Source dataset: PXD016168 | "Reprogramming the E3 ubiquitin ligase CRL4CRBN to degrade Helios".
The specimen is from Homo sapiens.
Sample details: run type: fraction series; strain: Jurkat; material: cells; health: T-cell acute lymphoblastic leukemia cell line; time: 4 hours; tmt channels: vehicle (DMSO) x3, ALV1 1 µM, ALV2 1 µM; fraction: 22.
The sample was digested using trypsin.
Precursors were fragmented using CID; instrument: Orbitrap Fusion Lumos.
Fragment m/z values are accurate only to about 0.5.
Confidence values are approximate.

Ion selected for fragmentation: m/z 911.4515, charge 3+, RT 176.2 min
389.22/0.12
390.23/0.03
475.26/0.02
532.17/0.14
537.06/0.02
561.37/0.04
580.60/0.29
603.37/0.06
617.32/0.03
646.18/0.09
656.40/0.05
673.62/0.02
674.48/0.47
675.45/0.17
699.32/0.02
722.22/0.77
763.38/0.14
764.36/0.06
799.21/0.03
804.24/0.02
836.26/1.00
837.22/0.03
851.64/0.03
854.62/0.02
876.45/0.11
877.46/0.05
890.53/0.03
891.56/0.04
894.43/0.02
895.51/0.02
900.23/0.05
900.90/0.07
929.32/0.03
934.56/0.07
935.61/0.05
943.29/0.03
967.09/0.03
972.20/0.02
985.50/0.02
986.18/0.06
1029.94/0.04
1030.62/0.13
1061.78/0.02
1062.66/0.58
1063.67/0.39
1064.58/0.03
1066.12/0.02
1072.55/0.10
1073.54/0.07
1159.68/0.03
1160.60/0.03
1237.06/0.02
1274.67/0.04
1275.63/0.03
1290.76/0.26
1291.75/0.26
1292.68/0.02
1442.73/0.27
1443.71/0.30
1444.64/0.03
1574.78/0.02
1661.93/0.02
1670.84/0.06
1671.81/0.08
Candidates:
- [TMT6plex]-VMTIPYQPMPASS[Formyl]PVIC[Carbamidomethyl]AGGQDR - tentative, 50%
- [TMT6plex]-VMTIPYQPMPAS[Formyl]SPVIC[Carbamidomethyl]AGGQDR - tentative, 40%
Organism: Homo sapiens
Ion assignments under the best match: y4 = 475.26, y5 = 532.17, y6 = 603.37, y7 = 763.38, y8 = 876.45, y10 = 1072.55, y12 = 1274.67, y14 = 1442.73, y14++ = 722.22, y16 = 1670.84, y16++ = 836.26, y17++ = 900.23, y19++ = 1029.94, b3 = 561.37, b4 = 674.48, b6 = 934.56, b7 = 1062.66, b8 = 1159.68, b8++ = 580.60, b9 = 1290.76, b9++ = 646.18, b4-H2O = 656.40, b4 M+1 = 675.45, y7 M+1 = 764.36, y8 M+1 = 877.46, b6 M+1 = 935.61, b7 M+1 = 1063.67, y10 M+1 = 1073.54, b8 M+1 = 1160.60, y12 M+1 = 1275.63, b9 M+1 = 1291.75, y14 M+1 = 1443.71, y16 M+1 = 1671.81